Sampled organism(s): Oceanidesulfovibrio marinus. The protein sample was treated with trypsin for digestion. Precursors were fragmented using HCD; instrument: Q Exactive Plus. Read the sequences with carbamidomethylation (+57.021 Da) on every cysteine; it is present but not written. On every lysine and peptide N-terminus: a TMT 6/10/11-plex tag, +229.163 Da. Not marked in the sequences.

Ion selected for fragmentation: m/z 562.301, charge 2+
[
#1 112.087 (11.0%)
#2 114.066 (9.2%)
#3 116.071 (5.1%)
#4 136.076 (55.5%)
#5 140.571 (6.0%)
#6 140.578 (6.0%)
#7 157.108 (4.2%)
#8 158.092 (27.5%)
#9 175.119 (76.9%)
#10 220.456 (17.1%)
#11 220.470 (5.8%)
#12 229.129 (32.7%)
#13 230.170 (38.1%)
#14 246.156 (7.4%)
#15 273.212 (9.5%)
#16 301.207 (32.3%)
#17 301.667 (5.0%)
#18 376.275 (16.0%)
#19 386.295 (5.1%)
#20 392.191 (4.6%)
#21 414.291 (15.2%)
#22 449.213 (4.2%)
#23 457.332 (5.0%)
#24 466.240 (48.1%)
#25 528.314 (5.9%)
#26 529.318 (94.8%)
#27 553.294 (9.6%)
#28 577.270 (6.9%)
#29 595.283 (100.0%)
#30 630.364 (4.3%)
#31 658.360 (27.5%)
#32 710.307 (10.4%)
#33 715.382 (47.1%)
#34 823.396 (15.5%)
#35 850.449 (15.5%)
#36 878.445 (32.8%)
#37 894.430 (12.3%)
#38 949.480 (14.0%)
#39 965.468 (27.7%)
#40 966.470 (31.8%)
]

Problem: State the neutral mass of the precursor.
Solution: Multiplying (m/z − 1.00728) by 2 gives a neutral mass of 1122.587 Da.

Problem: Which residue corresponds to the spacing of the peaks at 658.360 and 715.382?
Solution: The separation is 57.022, consistent with glycine (G) at residue mass 57.021.

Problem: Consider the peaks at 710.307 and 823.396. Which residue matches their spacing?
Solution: With a residue mass of 113.084, leucine or isoleucine (L/I) matches the gap of 113.089.

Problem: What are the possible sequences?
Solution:
#1 AIDEGYAR	near certain

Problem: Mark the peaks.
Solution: 175.12 = y1 +R | 246.16 = y2 +A | 466.24 = y4 +GY | 595.28 = y5 +E | 710.31 = y6 +D | 823.40 = y7 +I | 301.21 = b1 +A | 414.29 = b2 +I | 529.32 = b3 +D | 658.36 = b4 +E | 715.38 = b5 +G | 878.45 = b6 +Y | 949.48 = b7 +A | 157.11 = y1-H2O | 158.09 = y1-NH3 | 229.13 = y2-NH3 | 392.19 = y3-NH3 | 449.21 = y4-NH3 | 577.27 = y5-H2O | 273.21 = a1 | 386.30 = a2 | 630.36 = a4 | 850.45 = a6 | 553.29 = precursor-H2O(2+) | 112.09 = imm(R-NH3) | 136.08 = imm(Y) | 230.17 = intact tag

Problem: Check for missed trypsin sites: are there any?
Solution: No, none.

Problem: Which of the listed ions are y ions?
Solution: y1, y2, y4, y5, y6 and y7.

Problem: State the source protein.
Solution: Pyridoxal phosphate-dependent aminotransferase (E8L03_14165, A0ABX6NHG1), residues 55 to 62 (other genes whose proteins hold it: 1).

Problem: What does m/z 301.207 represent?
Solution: The signal at m/z 301.207 is annotated b1: the first residue (A), charge 1+.